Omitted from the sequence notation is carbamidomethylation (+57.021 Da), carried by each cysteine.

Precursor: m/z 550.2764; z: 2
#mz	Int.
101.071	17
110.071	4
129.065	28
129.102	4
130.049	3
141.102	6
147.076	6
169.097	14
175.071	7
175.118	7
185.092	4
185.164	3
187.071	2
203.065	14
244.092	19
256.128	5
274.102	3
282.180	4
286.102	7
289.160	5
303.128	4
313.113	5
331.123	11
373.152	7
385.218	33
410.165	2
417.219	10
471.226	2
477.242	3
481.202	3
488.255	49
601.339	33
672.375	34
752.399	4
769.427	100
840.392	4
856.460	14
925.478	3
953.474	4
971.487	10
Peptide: GADSPAIAQNR
How sure: 0.99
Alternative assignments: none close
Formula: C44H74N16O17
Calculated mass: 1098.5418 Da
Error: -3.2 ppm
Matched intensity: 92%
Backbone bonds with an ion: 9 of 10
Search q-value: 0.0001
From protein: Aspartate aminotransferase (LOC116291719, A0A6P8HQA5)
Position in protein: 94-104
Residues the ladder does not order: G1-A2
Fragment annotation: a2 = 101.071, b2 = 129.065, internal PA-CO = 141.102, internal PA = 169.097, internal DS-CO = 175.071, y1 = 175.118, internal SP = 185.092, internal AD = 187.071, internal DS = 203.065, b3 = 244.092, internal SPA = 256.128, internal ADS = 274.102, internal PAI = 282.180, y2 = 289.160, a4 = 303.128, b4-H2O = 313.113, b4 = 331.123, y7²⁺ = 385.218, b5-H2O = 410.165, y3 = 417.219, y4-NH3 = 471.226, y9-H2O²⁺ = 477.242, b6-H2O = 481.202, y4 = 488.255, y5 = 601.339, y6 = 672.375, y7-NH3 = 752.399, y7 = 769.427, y8 = 856.460, y9-H2O = 953.474, y9 = 971.487

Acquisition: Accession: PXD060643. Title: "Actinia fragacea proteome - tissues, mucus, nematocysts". Sample source (organism): Actinia fragacea. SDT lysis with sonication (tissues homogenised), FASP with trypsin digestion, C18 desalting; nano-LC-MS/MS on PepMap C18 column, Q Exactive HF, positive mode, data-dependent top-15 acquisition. Experimental condition: extract: SDT buffer protein extract, trypsin digest. Proteins were subjected to digestion with trypsin. Mass spectrometer Q Exactive HF, fragmentation HCD.